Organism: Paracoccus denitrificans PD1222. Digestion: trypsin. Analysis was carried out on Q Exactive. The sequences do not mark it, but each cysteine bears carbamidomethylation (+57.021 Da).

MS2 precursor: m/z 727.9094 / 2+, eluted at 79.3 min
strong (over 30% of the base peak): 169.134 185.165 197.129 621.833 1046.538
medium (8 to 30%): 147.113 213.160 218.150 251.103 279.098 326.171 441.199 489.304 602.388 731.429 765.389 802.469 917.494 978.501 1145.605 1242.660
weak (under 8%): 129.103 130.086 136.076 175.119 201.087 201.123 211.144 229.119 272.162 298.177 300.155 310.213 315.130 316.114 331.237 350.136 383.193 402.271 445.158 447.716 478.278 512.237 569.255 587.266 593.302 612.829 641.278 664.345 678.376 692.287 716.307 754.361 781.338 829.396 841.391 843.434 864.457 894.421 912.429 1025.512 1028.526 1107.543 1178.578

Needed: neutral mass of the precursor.
Neutral mass = 2 × (m/z − 1.00728) = 1453.804 Da.

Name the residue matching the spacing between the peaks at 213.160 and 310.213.
The gap equals 97.053 and corresponds to proline (P), which has a residue mass of 97.053.

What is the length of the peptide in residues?
The peptide has 14 residues.

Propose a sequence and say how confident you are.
{"VLPVEDAEISALAK": "high, 99%"}

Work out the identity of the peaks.
129.103 [y1-H2O] | 130.086 [y1-NH3] | 147.113 [y1] | 169.134 [int(PV-CO)] | 185.165 [a2] | 197.129 [int(PV)] | 201.087 [int(AE)] | 201.123 [y2-NH3] | 211.144 [int(LP)] | 213.160 [b2] | 218.150 [y2] | 229.119 [int(VE)] | 272.162 [int(ISA)] | 310.213 [b3] | 316.114 [int(EDA)] | 326.171 [int(PVE)] | 331.237 [y3] | 402.271 [y4] | 441.199 [int(PVED)] | 445.158 [int(EDAE)] | 489.304 [y5] | 512.237 [int(PVEDA)] | 602.388 [y6] | 612.829 [y12-H2O²⁺] | 621.833 [y12²⁺] | 641.278 [int(PVEDAE)] | 678.376 [y13²⁺] | 731.429 [y7] | 802.469 [y8] | 917.494 [y9] | 1028.526 [y10-H2O] | 1046.538 [y10] | 1145.605 [y11] | 1242.660 [y12]
Probable second peptide in the scan: DYAENVTADFGVR/2 at m/z 728.84, with 175.119 [y1] | 279.098 [b2] | 350.136 [b3] | 478.278 [y4] | 593.302 [y5] | 664.345 [y6] | 692.287 [b6] | 765.389 [y7] | 864.457 [y8] | 978.501 [y9] | 1107.543 [y10] | 1178.578 [y11]